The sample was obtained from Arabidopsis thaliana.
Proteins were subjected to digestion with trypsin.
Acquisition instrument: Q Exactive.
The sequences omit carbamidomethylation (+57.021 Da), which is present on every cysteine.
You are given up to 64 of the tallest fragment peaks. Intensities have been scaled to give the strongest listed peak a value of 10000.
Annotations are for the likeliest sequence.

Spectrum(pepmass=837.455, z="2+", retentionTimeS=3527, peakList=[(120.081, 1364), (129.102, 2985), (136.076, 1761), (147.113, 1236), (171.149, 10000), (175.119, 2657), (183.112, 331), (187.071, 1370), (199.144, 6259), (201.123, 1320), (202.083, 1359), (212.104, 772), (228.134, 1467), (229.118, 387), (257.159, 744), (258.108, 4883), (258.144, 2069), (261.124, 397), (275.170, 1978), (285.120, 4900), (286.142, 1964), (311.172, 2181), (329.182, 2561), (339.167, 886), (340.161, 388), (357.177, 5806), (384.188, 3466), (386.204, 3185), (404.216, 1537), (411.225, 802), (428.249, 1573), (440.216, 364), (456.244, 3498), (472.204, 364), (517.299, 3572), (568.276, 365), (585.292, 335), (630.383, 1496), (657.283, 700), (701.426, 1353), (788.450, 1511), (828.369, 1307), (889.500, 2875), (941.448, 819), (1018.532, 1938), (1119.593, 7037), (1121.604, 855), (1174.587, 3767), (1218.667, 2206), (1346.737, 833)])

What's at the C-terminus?
K, that is, lysine.

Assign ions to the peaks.
y1-H2O: 129.102
y1: 147.113
a2: 171.149
internal-VT-H2O: 183.112
internal-EG: 187.071
b2: 199.144
internal-VT: 201.123
internal-GAV: 228.134
internal-VE: 229.118
y2-H2O: 257.159
internal-EQ: 258.108
y2-NH3: 258.144
y2: 275.170
internal-VEG: 286.142
internal-GAVT: 329.182
internal-VEGA: 357.177
y3-H2O: 386.204
y3: 404.216
a5: 428.249
b5: 456.244
y4: 517.299
y5: 630.383
y6: 701.426
y7: 788.450
y8: 889.500
y9: 1018.532
y10: 1119.593
y11: 1218.667
y13: 1346.737

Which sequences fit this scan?
VVEGAVTETSALLEQK
Confidence: high
Lower-ranked matches: none close